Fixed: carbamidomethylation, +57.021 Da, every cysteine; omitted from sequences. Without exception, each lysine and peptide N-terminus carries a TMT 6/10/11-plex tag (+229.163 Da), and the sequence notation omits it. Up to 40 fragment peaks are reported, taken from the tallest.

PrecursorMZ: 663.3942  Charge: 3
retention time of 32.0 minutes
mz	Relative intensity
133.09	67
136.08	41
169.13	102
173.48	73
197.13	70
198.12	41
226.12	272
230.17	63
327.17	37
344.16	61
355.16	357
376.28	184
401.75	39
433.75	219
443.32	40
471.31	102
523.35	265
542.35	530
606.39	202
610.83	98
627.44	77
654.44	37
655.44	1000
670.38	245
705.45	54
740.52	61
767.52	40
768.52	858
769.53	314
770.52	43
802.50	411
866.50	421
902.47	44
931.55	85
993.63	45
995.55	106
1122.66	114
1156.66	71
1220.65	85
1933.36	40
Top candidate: AGIAIIPQEPVM(+15.99)FK
Est. probability: 99%
Modified residues: oxidation on M12
Chemical formula: C87[13C]8H156N18[15N]2O23S
Calculated mass: 1987.1582 Da
Error: +1.3 ppm
Cleavages seen: 9 of 13
Source protein: Putative ABC transporter (CrMRP2, Q50JT7)
Taxon: Chlamydomonas reinhardtii
Order not shown by the fragments: A1-I3, P7-Q8, P10-V11
Interpreted peaks: b5 (655.44), b6 (768.52), b4 (542.35), y5 (866.50), y5-64 (802.50), PQE internal (355.16), PQ internal (226.12), y2 (523.35), y3 (670.38), y5^2+ (433.75), y3-64 (606.39), y1 (376.28), b9 (1122.66), y6 (995.55), PV-28 internal (169.13), b3 (471.31), y8^2+ (610.83), y8 (1220.65), y6-64 (931.55), a5 (627.44), y8-64 (1156.66), PV internal (197.13), tag ion (230.17), a6 (740.52), PVM(+15.99) internal (344.16), y4-64 (705.45), b8 (993.63), PQ-28 internal (198.12), a3 (443.32), y5-64^2+ (401.75)

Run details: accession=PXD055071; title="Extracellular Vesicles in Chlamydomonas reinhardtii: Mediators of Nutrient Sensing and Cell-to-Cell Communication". The sample comes from Chlamydomonas reinhardtii. Conditions of this sample: material: extracellular vesicles from culture medium. Enzymatic digestion was performed using trypsin. Spectra were acquired by HCD fragmentation; the instrument was Orbitrap Fusion.